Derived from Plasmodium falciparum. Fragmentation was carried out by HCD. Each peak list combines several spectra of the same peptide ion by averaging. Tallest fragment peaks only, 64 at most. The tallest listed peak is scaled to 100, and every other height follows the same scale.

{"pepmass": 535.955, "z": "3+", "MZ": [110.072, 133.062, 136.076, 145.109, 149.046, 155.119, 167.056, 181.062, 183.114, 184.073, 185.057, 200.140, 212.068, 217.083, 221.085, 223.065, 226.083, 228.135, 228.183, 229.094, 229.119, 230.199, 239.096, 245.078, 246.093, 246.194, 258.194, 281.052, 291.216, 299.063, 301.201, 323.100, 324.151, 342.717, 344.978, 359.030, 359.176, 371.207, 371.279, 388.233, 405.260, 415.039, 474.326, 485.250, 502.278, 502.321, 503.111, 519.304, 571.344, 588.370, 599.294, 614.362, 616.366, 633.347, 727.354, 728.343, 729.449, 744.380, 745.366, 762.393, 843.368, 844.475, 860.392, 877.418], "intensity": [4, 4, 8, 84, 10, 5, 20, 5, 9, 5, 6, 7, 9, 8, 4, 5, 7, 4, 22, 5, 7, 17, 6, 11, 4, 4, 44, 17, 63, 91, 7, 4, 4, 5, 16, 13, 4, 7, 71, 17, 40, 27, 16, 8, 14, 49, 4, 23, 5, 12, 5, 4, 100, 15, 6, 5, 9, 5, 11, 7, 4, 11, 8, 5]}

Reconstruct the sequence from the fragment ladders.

The uncharged mass of the precursor at m/z 535.955 (3+) is 1604.843 Da.

y ladder, starting at 19.018 for water plus a proton, read from the C-terminus:
y1 291.216: +272.198 = K(+144.10)
y2 405.260: +114.044 = N
y3 519.304: +114.044 = N
y4 633.347: +114.043 = N
y5 762.393: +129.046 = E
y6 877.418: +115.025 = D
Delta (MH+ - last y): 728.43 = residues left unassigned

b series (read from the N-terminus; start 1.007, a proton):
b1 258.194: +257.187 = L/I with the terminal +144.10
b2 371.279: +113.085 = L/I
b3 502.321: +131.042 = M
b4 616.366: +114.045 = N
b5 729.449: +113.083 = L/I
b6 844.475: +115.026 = D

The match is the peptide [iTRAQ4plex]-ILMNIDENNNK[iTRAQ4plex]. Its calculated mass is 1604.844 Da. Note that the steps do not separate L from I.

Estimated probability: 0.99
Interpreted peaks: [(291.216, "y1 +K[iTRAQ4plex]"), (405.260, "y2 +N"), (519.304, "y3 +N"), (633.347, "y4 +N"), (762.393, "y5 +E"), (877.418, "y6 +D"), (258.194, "b1 +[iTRAQ4plex]-I"), (371.279, "b2 +L"), (502.321, "b3 +M"), (616.366, "b4 +N"), (729.449, "b5 +I"), (844.475, "b6 +D"), (388.233, "y2-NH3"), (502.278, "y3-NH3"), (744.380, "y5-H2O"), (745.366, "y5-NH3"), (860.392, "y6-NH3"), (230.199, "a1"), (474.326, "a3"), (588.370, "a4"), (200.140, "int(NI-CO)"), (217.083, "int(DE-CO)"), (228.135, "int(NI)"), (229.094, "int(NN)"), (229.119, "int(ID)"), (245.078, "int(DE)"), (246.093, "int(MN)"), (359.176, "int(LMN)"), (145.109, "cleaved tag")]